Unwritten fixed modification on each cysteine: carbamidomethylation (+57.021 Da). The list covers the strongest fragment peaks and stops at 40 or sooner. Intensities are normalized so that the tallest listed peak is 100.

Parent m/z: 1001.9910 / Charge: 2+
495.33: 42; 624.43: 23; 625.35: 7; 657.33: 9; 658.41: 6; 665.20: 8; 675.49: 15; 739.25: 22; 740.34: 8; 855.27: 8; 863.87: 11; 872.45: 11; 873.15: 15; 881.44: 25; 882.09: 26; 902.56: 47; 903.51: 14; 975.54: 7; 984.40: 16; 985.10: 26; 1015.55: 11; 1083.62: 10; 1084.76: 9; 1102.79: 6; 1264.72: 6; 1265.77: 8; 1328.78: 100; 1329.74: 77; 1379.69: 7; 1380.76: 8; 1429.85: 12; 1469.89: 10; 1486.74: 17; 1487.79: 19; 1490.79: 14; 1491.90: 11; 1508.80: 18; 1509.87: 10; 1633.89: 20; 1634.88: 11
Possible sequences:
#1 IQQFGTPTDIYDEPVNR[Label:13C(6)15N(4)] (99%)
Precursor mass error: +0.2 ppm
Share of listed intensity explained: 80%
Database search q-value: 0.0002
From protein: Spermidine/putrescine import ATP-binding protein PotA (potA, Q99V03)
Residues: 213-229
Taxon: Staphylococcus aureus
Precursor neutral mass: 2001.967 Da
What each peak is:
495.33: 42 y4; 624.43: 23 y5; 625.35: 7 y5 isotope; 657.33: 9 b6-H2O; 658.41: 6 none; 665.20: 8 y11 2+; 675.49: 15 b6; 739.25: 22 y6; 740.34: 8 y6 isotope; 855.27: 8 none; 863.87: 11 none; 872.45: 11 none; 873.15: 15 none; 881.44: 25 y15 2+; 882.09: 26 none; 902.56: 47 y7; 903.51: 14 y7 isotope; 975.54: 7 none; 984.40: 16 none; 985.10: 26 none; 1015.55: 11 y8; 1083.62: 10 b10-H2O; 1084.76: 9 b10-H2O isotope; 1102.79: 6 none; 1264.72: 6 b11; 1265.77: 8 none; 1328.78: 100 y11; 1329.74: 77 y11 isotope; 1379.69: 7 b12; 1380.76: 8 none; 1429.85: 12 y12; 1469.89: 10 y13-NH3; 1486.74: 17 y13; 1487.79: 19 y13 isotope; 1490.79: 14 b13-H2O; 1491.90: 11 b13-H2O isotope; 1508.80: 18 b13; 1509.87: 10 b13 isotope; 1633.89: 20 y14; 1634.88: 11 y14 isotope

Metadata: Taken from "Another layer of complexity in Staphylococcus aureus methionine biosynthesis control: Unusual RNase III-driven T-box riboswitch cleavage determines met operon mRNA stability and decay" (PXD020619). The specimen is from Staphylococcus aureus subsp. aureus str. Newman. Sample conditions: strain: Newman; material: cells; medium: chemically defined medium without methionine; treatment: methionine addition after methionine deprivation; dose: 10 mM methionine. The digesting enzyme was trypsin. The fragment scans are low resolution (about ±0.5 m/z).